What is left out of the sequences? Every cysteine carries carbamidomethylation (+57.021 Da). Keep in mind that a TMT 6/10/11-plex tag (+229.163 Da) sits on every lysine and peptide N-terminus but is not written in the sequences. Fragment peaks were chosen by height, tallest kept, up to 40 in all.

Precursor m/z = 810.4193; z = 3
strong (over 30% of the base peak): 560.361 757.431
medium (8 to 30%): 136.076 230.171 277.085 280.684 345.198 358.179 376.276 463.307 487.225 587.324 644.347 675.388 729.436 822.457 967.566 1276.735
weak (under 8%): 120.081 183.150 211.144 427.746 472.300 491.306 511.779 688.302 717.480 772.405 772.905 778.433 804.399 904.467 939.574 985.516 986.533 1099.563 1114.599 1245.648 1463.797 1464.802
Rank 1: ELN(+0.98)GLPIM(+15.99)ESNYFDPSK
Probability correct: 0.99
Mods: deamidation on N3 and oxidation on M8 | Elemental formula: C103[13C]8H171N21[15N]2O35S | Calculated mass: 2428.2238 Da | Explained intensity: 81% | Cleavages seen: 13 of 16 | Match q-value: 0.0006 | Taxon: Rattus norvegicus | Order not shown by the fragments: E1-L2, P6-I7, E9-S10
Ions assigned: {"376.276": "y(1)", "463.307": "y(2)", "560.361": "y(3)", "280.684": "y(3)^2+", "675.388": "y(4)", "822.457": "y(5)", "985.516": "y(6)", "1099.563": "y(7)", "472.300": "b(2)", "587.324": "b(3)", "644.347": "b(4)", "757.431": "b(5)", "967.566": "b(7)", "1114.599": "b(8)", "729.436": "a(5)", "939.574": "a(7)", "183.150": "LP-CO internal", "211.144": "LP internal", "277.085": "M(+15.99)E internal", "358.179": "PIM(+15.99) internal", "487.225": "PIM(+15.99)E internal", "688.302": "PIM(+15.99)ESN internal", "120.081": "immonium F", "136.076": "immonium Y", "230.171": "tag ion"}

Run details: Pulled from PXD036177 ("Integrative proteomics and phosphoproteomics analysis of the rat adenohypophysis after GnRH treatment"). Organism(s): Rattus norvegicus. Recorded for this sample: material: adenohypophysis; multiplexed conditions: negative control and GnRH (gonadorelin) treated. Digestion: trypsin. The fragmentation method was HCD, and the measurements were made on Q Exactive HF.